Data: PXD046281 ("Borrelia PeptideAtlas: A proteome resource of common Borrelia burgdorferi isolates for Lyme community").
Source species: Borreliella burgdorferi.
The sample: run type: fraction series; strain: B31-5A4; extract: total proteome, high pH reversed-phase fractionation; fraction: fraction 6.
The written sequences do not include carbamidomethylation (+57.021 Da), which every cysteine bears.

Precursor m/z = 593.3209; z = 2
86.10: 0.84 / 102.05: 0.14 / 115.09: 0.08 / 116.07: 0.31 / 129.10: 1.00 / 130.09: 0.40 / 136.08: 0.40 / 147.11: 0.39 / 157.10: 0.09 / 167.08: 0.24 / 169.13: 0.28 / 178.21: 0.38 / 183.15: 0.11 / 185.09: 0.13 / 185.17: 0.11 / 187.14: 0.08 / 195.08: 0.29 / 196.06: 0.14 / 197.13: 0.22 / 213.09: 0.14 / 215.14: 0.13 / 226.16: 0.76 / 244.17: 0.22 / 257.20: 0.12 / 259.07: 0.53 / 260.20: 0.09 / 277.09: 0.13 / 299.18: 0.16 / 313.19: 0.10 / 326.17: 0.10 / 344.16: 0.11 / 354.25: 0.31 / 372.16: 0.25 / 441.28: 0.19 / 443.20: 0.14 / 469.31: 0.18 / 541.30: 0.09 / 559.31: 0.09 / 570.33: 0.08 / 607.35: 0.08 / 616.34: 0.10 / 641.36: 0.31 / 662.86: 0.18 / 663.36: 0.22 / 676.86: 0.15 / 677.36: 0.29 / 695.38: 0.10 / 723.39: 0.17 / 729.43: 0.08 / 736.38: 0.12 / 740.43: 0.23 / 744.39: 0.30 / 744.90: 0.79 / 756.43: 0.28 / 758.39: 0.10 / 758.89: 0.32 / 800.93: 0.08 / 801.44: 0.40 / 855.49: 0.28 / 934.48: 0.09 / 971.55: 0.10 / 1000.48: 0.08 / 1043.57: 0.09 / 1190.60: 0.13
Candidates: none found